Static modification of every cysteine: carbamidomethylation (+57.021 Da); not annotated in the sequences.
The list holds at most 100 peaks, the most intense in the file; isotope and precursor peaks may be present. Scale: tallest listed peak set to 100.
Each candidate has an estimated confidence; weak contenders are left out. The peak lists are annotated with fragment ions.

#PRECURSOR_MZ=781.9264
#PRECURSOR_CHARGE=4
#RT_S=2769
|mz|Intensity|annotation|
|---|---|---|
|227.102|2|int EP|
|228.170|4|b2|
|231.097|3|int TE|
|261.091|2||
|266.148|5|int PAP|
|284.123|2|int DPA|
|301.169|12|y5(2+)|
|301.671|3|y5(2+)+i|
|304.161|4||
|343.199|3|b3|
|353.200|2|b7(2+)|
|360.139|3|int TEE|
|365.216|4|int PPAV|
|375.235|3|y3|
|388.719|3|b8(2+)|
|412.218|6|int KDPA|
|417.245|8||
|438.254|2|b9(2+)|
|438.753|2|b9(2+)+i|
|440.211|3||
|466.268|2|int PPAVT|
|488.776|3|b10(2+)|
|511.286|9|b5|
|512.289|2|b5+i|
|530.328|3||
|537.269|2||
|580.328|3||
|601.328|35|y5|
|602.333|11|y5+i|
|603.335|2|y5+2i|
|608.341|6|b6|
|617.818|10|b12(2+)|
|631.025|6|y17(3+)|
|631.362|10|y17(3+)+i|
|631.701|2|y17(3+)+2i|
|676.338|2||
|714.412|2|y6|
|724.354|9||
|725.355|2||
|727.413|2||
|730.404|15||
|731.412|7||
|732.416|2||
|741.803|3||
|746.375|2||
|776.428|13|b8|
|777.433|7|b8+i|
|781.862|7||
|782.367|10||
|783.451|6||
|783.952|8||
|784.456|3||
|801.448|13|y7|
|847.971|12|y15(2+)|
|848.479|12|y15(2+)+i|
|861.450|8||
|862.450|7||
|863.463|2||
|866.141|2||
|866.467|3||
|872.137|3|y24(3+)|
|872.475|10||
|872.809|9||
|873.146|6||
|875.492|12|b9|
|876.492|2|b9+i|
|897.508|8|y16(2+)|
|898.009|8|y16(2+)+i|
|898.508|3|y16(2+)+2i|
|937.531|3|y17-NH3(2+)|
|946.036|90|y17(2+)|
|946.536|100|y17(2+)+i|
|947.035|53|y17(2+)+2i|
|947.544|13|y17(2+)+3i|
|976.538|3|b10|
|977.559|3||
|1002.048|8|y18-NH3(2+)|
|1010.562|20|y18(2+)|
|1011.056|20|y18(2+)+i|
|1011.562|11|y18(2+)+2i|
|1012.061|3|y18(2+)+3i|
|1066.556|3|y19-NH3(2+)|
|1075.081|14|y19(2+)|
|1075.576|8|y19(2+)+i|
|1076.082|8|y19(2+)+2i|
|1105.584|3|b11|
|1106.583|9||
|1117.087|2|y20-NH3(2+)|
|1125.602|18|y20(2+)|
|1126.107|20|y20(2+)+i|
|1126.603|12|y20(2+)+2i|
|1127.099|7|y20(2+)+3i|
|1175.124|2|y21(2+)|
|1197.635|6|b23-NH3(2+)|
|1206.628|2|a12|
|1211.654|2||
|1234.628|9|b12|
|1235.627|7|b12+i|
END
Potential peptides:
* VKDPAPPAVTEEPVEIRPEGVLSLPELSR (secure, 99%)
Modified residues: none; Theoretical neutral mass: 3123.6816 Da; Backbone bonds with an ion: 16 of 28; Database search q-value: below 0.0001; Measured neutral mass: 3123.676 Da; Residues the ladder does not order: V1-K2, P4-A5, E15-L22, P25-E26, L27-R29

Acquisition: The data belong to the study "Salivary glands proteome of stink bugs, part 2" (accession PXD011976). Species sampled: Nezara viridula. The sample: material: salivary glands; sex and stage: mature female; extract: soluble protein extract, trypsin digest. Protein digestion was performed with trypsin. The mass spectrometer was Q Exactive Plus.